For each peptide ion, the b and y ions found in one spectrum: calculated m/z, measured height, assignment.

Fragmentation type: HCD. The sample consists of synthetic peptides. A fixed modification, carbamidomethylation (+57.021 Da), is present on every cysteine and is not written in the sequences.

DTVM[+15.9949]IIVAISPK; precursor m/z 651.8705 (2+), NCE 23
147.113;2 <y1>
217.082;14 <b2>
244.166;23 <y2>
316.150;15 <b3>
331.198;100 <y3>
444.282;13 <y4>
463.186;45 <b4>
494.299;26 <y9++>
515.319;37 <y5>
543.833;70 <y10++>
576.270;36 <b5>
594.357;4 <y11++>
614.387;44 <y6>
689.354;20 <b6>
727.471;74 <y7>
788.422;16 <b7>
840.555;53 <y8>
859.459;21 <b8>
972.543;32 <b9>
987.591;68 <y9>
1059.575;8 <b10>
1086.659;9 <y10>

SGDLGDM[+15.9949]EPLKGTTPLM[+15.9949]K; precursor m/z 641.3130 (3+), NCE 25
145.061;7 <b2>
147.113;1 <y1>
252.646;1 <y4++>
260.088;41 <b3>
294.148;1 <y2>
373.172;8 <b4>
407.232;1 <y3>
430.193;3 <b5>
446.252;1 <y8++>
502.794;1 <y9++>
504.285;3 <y4>
545.220;1 <b6>
551.320;3 <y10++>
605.333;1 <y5>
608.779;1 <b12++>
615.842;1 <y11++>
689.359;7 <y12++>
692.256;1 <b7>
706.380;1 <y6>
746.873;13 <y13++>
763.402;3 <y7>
775.384;100 <y14++>
814.895;1 <b16++>
821.298;1 <b8>
831.926;20 <y15++>
889.439;10 <y16++>
891.497;1 <y8>
917.950;3 <y17++>
1031.435;1 <b10>
1101.634;1 <y10>

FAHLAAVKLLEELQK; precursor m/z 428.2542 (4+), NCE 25
147.113;11 <y1>
178.589;1 <b3++>
194.631;3 <y3++>
219.113;1 <b2>
235.132;2 <b4++>
259.153;1 <y4++>
270.650;7 <b5++>
275.171;8 <y2>
306.169;2 <b6++>
317.864;3 <b9+++>
355.559;2 <b10+++>
356.172;30 <b3>
380.216;1 <y6++>
388.255;18 <y3>
398.573;3 <b11+++>
419.750;4 <b8++>
436.758;1 <y7++>
441.587;1 <b12+++>
452.282;1 <y12+++>
469.256;10 <b4>
476.292;7 <b9++>
497.968;13 <y13+++>
500.806;14 <y8++>
517.298;23 <y4>
521.647;100 <y14+++>
532.834;9 <b10++>
540.293;9 <b5>
550.340;12 <y9++>
585.858;32 <y10++>
597.356;8 <b11++>
611.330;11 <b6>
621.377;27 <y11++>
646.341;17 <y5>
661.877;13 <b12++>
677.919;19 <y12++>
710.398;13 <b7>
718.419;1 <b13++>
759.425;15 <y6>
838.493;1 <b8>
872.509;11 <y7>
951.577;2 <b9>
1000.604;4 <y8>

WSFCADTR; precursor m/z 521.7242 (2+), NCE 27
175.119;5 <y1>
274.119;32 <b2>
276.167;86 <y2>
311.634;9 <y5++>
385.169;20 <y6++>
391.194;19 <y3>
421.187;5 <b3>
428.685;1 <y7++>
462.231;37 <y4>
581.218;3 <b4>
622.261;70 <y5>
767.282;5 <b6>
769.330;100 <y6>
856.362;84 <y7>

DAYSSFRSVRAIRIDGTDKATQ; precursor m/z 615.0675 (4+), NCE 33
147.076;100 <y1>
187.071;11 <b2>
248.124;39 <y2>
350.135;3 <b3>
503.936;3 <b13+++>
541.630;5 <b14+++>
579.973;70 <b15+++>
585.289;4 <b10++>
609.328;8 <y11++>
632.662;8 <b17+++>
644.846;4 <y12++>
671.005;89 <b18+++>
677.349;17 <b12++>
703.378;5 <y19+++>
713.703;60 <b19+++>
720.352;12 <y7>
737.382;32 <b20+++>
771.065;28 <b21+++>
869.455;6 <b15++>

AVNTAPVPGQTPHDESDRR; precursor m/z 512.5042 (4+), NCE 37
166.114;4 <y2++>
171.113;13 <b2>
175.119;20 <y1>
267.143;3 <y4++>
285.156;5 <b3>
331.220;19 <y2>
331.664;3 <y5++>
386.203;5 <b4>
457.241;5 <b5>
457.707;3 <y7++>
465.552;19 <y12+++>
506.234;24 <y8++>
533.279;3 <y4>
554.293;1 <b6>
556.758;9 <y9++>
620.787;6 <y10++>
649.298;28 <y11++>
662.322;9 <y5>
697.824;100 <y12++>
747.358;5 <y13++>
795.885;12 <y14++>
831.403;2 <y15++>
1011.460;3 <y8>